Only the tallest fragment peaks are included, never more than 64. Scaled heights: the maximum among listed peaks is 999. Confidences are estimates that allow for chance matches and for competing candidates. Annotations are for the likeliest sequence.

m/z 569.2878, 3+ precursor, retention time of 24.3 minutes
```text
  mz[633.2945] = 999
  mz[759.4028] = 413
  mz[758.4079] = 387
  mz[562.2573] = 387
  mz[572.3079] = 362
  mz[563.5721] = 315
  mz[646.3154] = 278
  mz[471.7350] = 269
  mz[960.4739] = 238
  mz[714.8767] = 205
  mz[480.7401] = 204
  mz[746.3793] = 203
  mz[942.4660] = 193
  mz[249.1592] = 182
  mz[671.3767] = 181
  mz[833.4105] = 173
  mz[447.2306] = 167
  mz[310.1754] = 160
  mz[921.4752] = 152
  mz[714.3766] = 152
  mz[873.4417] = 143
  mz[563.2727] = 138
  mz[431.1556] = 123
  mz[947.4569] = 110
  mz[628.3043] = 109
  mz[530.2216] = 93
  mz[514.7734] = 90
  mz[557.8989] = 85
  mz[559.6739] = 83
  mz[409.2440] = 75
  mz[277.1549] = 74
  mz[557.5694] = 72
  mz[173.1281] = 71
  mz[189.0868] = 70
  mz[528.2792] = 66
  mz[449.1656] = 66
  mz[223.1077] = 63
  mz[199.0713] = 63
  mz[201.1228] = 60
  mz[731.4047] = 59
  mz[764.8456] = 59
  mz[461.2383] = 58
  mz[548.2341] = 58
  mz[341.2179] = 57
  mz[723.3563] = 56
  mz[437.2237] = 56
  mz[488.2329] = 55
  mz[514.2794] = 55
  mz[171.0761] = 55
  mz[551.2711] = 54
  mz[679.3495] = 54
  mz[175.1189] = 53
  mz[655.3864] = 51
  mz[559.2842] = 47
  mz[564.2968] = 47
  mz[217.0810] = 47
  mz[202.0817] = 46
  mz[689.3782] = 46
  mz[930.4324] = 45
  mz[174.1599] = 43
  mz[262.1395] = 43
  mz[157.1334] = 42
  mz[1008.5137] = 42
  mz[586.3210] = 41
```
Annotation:
mz,ion
173.13,internal-IS-CO
175.12,y1
201.12,internal-IS
202.08,internal-NS
437.22,b8²⁺
447.23,y4
471.74,b9-H2O²⁺
480.74,b9²⁺
528.28,b10-H2O²⁺
559.28,b5
562.26,y5
628.30,b6-H2O
633.29,y6
646.32,b6
731.40,a7
746.38,y7
759.40,b7
833.41,y8
873.44,b8
930.43,y9-NH3
942.47,b9-H2O
947.46,y9
960.47,b9
Best match: RDISSSLNSLADSNAR, 99%
PTMs: none
Mass error: +1.5 ppm
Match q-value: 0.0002
Measured neutral mass: 1704.842 Da
Order taken from the database: R1-S5, S13-A15
Likely also present: ESYSVYVYK, 2+, precursor 569.28. Ions: b2 217.08, y2 310.18, y3 409.24, y4 572.31, y5 671.38, y6 758.41, y7 921.48

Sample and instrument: In terms of species, the sample is from Mus musculus. Experimental condition: strain: C57BL/6N; extract: nuclear lysate immunoprecipitation. Proteins were proteolysed with trypsin. How were the spectra acquired? On Orbitrap Exploris 480, using HCD.